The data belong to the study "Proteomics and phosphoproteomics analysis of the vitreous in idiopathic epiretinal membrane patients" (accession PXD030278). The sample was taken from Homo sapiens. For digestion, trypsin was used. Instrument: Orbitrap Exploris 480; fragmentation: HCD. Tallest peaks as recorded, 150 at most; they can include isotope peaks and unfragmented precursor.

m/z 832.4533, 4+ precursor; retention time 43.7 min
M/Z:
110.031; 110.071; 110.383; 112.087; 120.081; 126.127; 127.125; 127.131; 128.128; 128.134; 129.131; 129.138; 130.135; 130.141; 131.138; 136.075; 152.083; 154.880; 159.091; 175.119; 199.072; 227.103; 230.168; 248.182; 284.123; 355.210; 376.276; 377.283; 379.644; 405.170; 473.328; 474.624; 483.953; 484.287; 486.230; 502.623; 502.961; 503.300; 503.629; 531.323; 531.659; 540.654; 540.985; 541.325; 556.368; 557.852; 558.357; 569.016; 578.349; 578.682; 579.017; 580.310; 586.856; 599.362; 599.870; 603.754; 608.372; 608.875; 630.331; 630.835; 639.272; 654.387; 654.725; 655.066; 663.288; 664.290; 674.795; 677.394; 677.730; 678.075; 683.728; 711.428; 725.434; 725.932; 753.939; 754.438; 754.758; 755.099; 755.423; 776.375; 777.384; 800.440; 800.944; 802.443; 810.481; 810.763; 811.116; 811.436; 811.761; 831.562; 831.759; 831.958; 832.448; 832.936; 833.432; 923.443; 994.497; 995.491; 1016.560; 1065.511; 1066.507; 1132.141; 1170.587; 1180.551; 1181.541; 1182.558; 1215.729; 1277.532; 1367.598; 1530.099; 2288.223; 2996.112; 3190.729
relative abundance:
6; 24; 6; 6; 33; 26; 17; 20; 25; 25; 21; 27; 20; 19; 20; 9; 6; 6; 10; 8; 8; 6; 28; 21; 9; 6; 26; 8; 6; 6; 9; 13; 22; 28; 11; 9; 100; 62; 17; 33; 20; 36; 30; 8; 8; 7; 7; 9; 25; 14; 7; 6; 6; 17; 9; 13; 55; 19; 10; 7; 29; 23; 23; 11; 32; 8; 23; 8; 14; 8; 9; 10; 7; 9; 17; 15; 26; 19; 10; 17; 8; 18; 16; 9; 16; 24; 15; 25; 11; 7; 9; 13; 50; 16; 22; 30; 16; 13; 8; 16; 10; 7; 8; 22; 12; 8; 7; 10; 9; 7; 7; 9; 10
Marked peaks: 175.119 -> y1, 663.288 -> y6, 776.375 -> y7, 923.443 -> y8, 1065.511 -> y10, 1180.551 -> y11, 557.852 -> b6^2, 1215.729 -> b7, 608.372 -> b7^2, 725.434 -> b9^2, 483.953 -> b9^3, 753.939 -> b10^2, 502.961 -> b10^3, 810.481 -> b11^2, 540.654 -> b11^3, 578.349 -> b12^3, 654.387 -> b14^3, 754.758 -> b17^3, 486.230 -> y5-NH3, 599.362 -> b7-H2O^2, 832.448 -> prec^4, 110.071 -> imm. H, 112.087 -> imm. R-NH3, 120.081 -> imm. F, 230.168 -> intact tag, 126.127 -> reporter ion, 127.125 -> reporter ion, 127.131 -> reporter ion, 128.128 -> reporter ion, 128.134 -> reporter ion, 129.131 -> reporter ion, 129.138 -> reporter ion, 130.135 -> reporter ion, 130.141 -> reporter ion, 131.138 -> reporter ion, 484.287 -> b9^3+i, 503.300 -> b10^3+i, 503.629 -> b10^3+2i, 540.985 -> b11^3+i, 541.325 -> b11^3+2i, 558.357 -> b6^2+i, 578.682 -> b12^3+i, 579.017 -> b12^3+2i, 608.875 -> b7^2+i, 654.725 -> b14^3+i, 655.066 -> b14^3+2i, 664.290 -> y6+i, 725.932 -> b9^2+i, 754.438 -> b10^2+i, 755.099 -> b17^3+i, 777.384 -> y7+i, 1066.507 -> y10+i
ID: [TMT6plex]-LEK[TMT6plex]EVGTPHGIILDSVDAAFIC[Carbamidomethyl]PGSSR (prob. 0.99)
Theoretical neutral mass: 3325.7746 Da | Precursor mass error: +2.8 ppm | Share of listed intensity explained: 62% | Organism: Homo sapiens | Neutral mass: 3325.784 Da | Residues whose order the peaks leave open: L1-G6, P8-H9, L13-D14, S15-V16, C22-S26